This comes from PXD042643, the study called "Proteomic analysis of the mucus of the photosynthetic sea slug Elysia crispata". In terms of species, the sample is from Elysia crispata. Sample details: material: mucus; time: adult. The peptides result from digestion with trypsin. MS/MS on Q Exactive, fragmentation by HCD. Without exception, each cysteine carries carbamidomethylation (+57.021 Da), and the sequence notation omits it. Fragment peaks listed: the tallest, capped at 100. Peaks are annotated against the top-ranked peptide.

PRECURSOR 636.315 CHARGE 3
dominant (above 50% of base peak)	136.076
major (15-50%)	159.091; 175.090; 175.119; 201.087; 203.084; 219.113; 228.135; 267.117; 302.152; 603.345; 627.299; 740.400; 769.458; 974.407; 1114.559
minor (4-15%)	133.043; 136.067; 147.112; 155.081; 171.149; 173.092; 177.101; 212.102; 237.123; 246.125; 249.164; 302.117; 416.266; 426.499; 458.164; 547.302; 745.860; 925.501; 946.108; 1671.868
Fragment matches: 175.12 y1, 603.35 y5, 740.40 y6, 203.08 b2, 302.15 b3, 175.09 a2, 136.08 Y immonium
Putative peptide: MAVVQTYGDTTHTLVDR (prob. 90%)
Mods: none
Elemental formula: C81H131N23O28S
Theoretical neutral mass: 1905.9255 Da
Explained intensity: 37%
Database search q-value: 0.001
Species: Elysia crispata
Precursor neutral mass: 1905.923 Da